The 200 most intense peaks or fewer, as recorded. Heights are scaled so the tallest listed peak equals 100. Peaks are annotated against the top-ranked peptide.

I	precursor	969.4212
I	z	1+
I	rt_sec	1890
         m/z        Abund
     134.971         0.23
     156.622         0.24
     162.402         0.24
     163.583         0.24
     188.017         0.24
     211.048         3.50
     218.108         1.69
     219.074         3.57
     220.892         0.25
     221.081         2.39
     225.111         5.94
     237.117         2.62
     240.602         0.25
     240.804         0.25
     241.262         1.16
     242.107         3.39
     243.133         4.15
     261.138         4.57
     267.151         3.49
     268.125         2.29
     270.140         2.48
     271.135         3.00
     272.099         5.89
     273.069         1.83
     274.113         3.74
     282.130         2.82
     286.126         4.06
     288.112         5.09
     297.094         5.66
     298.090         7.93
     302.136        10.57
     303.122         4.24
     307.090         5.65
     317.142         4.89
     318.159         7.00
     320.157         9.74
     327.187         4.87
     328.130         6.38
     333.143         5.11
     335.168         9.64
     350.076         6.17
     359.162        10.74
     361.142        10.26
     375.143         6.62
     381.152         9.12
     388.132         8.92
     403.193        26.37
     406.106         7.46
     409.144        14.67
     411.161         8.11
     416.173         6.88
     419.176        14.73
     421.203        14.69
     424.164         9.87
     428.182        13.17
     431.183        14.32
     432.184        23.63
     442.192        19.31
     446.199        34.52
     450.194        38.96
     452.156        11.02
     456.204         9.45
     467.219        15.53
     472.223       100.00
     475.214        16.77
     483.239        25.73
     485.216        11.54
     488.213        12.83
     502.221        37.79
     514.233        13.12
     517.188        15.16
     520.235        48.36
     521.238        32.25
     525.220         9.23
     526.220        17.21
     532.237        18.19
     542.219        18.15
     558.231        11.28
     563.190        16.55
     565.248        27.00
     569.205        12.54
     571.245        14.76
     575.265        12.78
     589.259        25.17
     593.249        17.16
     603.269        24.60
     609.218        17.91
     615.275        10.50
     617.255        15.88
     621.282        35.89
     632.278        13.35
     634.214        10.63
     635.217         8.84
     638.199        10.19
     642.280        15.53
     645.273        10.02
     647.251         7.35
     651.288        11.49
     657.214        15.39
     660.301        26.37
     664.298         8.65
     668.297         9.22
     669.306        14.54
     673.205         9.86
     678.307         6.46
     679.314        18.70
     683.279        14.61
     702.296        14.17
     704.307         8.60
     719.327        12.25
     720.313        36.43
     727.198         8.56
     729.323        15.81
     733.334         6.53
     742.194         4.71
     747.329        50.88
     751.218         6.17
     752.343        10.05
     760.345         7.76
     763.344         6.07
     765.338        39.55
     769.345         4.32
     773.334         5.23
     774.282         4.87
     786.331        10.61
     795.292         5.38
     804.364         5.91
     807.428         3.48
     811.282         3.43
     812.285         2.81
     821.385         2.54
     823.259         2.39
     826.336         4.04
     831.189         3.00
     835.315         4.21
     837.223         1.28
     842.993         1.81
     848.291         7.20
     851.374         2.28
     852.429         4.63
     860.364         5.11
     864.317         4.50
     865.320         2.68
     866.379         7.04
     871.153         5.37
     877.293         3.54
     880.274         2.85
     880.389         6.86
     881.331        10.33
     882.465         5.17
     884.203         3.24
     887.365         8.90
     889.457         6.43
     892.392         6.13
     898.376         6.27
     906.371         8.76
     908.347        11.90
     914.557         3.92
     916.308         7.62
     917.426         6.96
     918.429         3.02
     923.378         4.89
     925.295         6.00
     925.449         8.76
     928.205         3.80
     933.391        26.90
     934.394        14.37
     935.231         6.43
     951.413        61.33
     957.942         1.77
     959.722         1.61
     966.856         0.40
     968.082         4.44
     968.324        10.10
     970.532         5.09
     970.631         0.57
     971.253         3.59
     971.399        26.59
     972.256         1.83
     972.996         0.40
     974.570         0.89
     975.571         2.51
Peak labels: 274.113 -> y_2-H2O | 302.136 -> b_3 | 317.142 -> int ATGS | 320.157 -> int TFA | 421.203 -> int TFAT | 431.183 -> b_4-H2O | 432.184 -> y_4-H2O | 450.194 -> y_4 | 502.221 -> b_5-H2O | 520.235 -> b_5 | 521.238 -> b_5 isotope | 603.269 -> b_6-H2O | 621.282 -> b_6 | 660.301 -> b_7-H2O | 668.297 -> y_6 | 678.307 -> b_7 | 747.329 -> b_8-H2O | 765.338 -> b_8 | 769.345 -> y_7 | 880.389 -> y_8-H2O | 898.376 -> y_8 | 951.413 -> precursor-H2O
Likeliest peptide: AETFATGSW - confident, 99%
Elemental formula: C44H60N10O15; Precursor mass error: -10.4 ppm; Cleavages seen: 7 of 8; Organism: Homo sapiens; Observed mass: 968.414 Da; Residues whose order the peaks leave open: F4-A5

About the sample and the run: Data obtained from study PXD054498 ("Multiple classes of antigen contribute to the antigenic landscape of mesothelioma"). The sample comes from Homo sapiens. Experimental condition: material: pleural effusion cells; clinical group: epithelioid malignant pleural mesothelioma; extract: HLA class I peptides (W6/32 immunoprecipitation). No digest: the peptides were measured without adding a protease. MS instrument: Bruker Daltonics timsTOF series.